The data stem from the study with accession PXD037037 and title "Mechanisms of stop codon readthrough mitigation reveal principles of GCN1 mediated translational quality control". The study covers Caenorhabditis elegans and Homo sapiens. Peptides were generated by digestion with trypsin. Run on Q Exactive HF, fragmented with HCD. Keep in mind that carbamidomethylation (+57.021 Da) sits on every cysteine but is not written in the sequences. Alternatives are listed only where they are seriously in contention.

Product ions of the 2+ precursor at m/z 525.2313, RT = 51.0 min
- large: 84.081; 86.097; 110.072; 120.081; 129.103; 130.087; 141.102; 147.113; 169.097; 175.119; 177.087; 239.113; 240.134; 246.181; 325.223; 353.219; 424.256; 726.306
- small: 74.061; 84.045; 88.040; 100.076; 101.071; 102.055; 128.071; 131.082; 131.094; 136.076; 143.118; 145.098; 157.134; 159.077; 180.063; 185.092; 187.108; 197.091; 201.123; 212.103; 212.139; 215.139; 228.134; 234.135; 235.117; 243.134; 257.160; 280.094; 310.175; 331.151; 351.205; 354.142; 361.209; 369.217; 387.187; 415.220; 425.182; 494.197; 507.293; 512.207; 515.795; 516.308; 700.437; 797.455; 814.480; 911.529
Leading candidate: THDASVDFSA
Posterior probability: 0.85
Modified residues: none; Molecular formula: C44H64N12O18; Theoretical neutral mass: 1048.4462 Da; Protein's organism: Caenorhabditis elegans; Order not shown by the fragments: T1-H2, V6-D7, S9-A10
What each peak is:
- y2, 177.087
- b2, 239.113
- b3, 354.142
- b4, 425.182
- b5, 512.207
- b7, 726.306
- y2-18, 159.077
- b5-18, 494.197
- a1, 74.061
- imm(D), 88.040
- imm(H), 110.072
- imm(F), 120.081